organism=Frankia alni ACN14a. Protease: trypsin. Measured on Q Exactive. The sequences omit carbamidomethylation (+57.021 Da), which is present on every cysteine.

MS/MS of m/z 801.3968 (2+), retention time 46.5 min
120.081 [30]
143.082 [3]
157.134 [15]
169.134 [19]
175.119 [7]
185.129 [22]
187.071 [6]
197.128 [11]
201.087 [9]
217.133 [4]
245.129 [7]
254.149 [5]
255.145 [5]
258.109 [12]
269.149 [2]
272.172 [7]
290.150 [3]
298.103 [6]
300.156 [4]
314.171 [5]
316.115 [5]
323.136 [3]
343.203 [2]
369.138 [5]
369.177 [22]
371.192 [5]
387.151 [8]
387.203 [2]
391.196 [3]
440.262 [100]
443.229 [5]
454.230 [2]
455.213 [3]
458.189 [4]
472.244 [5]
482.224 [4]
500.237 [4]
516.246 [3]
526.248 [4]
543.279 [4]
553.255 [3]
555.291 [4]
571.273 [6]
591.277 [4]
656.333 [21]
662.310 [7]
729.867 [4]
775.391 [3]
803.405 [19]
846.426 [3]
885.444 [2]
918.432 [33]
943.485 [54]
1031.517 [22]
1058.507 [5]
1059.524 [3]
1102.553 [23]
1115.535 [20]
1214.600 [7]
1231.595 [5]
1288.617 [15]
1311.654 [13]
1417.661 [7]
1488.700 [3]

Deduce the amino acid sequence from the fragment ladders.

Precursor at m/z 801.3968 and 2+, hence neutral mass 1600.779 Da.

With water plus a proton (19.018) as the starting point, the y ladder from the C-terminus reads:
y1 175.119: +156.101 = R
y2 272.172: +97.053 = P
y4 440.262: +168.090 = a gap consistent with A + P
y5 555.291: +115.029 = D
y6 656.333: +101.042 = T
y7 803.405: +147.072 = F
y8 918.432: +115.027 = D
y9 1031.517: +113.085 = L/I
y10 1102.553: +71.036 = A
y11 1231.595: +129.042 = E
y12 1288.617: +57.022 = G
y13 1417.661: +129.044 = E
y14 1488.700: +71.039 = A
From the last y ion to the intact peptide (MH+): 113.09 = L/I

Here is the b series, read from the N-terminus and starting from a proton (1.007):
b2 185.129: +184.122 = a gap consistent with A + L/I
b3 314.171: +129.042 = E
b4 371.192: +57.021 = G
b5 500.237: +129.045 = E
b6 571.273: +71.036 = A

Putting the steps together: LAEGEALDFTD[gap 168.090]PR. This is not a full sequence. L stands for leucine or isoleucine, which have the same mass.

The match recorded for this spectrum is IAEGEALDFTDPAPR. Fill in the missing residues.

168.090: PA, 168.090 by calculation
The peptide's calculated mass is 1600.773 Da.

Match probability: 0.99
Assignments:
immonium F 120.081
a2 157.134
y1 175.119
b2 185.129
EG internal 187.071
AE internal 201.087
y2-NH3 255.145
AEG internal 258.109
y2 272.172
EGE-H2O internal 298.103
ALD internal 300.156
b3 314.171
EGE internal 316.115
b4 371.192
AEGE internal 387.151
y4 440.262
a5 472.244
b5-H2O 482.224
b5 500.237
a6 543.279
y5 555.291
b6 571.273
y6 656.333
y7 803.405
y8 918.432
y9 1031.517
y10 1102.553
y11 1231.595
y12 1288.617
y13 1417.661
y14 1488.700